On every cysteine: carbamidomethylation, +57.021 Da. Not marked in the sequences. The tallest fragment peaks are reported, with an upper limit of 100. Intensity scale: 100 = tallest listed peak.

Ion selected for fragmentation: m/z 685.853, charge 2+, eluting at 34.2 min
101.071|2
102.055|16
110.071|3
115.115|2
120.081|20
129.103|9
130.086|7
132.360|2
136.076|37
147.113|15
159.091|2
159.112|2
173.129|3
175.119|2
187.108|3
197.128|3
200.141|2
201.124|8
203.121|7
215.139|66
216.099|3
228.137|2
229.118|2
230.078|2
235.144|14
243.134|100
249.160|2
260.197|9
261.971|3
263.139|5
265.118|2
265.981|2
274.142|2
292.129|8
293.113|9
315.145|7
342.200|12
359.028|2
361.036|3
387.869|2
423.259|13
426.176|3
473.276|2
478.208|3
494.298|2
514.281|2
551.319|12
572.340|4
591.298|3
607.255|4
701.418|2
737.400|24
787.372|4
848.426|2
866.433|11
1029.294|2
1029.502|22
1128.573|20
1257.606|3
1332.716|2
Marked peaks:
- y1, 147.113
- y2, 260.197
- y3, 423.259
- y4, 494.298
- y5, 551.319
- y6, 737.400
- y7, 866.433
- y8, 1029.502
- y9, 1128.573
- y10, 1257.606
- b2, 243.134
- b3, 342.200
- y1-18, 129.103
- y1-17, 130.086
- y7-18, 848.426
- a2, 215.139
- int EV-28, 201.124
- int EV, 229.118
- int VY-28, 235.144
- int VY, 263.139
- int YE-28, 265.118
- int GAY, 292.129
- int YE, 293.113
- int WGA, 315.145
- int WGAY, 478.208
- immonium E, 102.055
- immonium Y, 136.076
- immonium W, 159.091
First choice: IEVYEWGAYLK 99%
Mods: none | Matched intensity: 81% | Cleavages seen: 10 of 10 | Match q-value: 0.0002 | Neutral mass: 1369.691 Da

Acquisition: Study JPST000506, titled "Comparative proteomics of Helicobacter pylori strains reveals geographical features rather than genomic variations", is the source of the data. Sample details: organism: Helicobacter pylori. The proteins were cleaved with trypsin.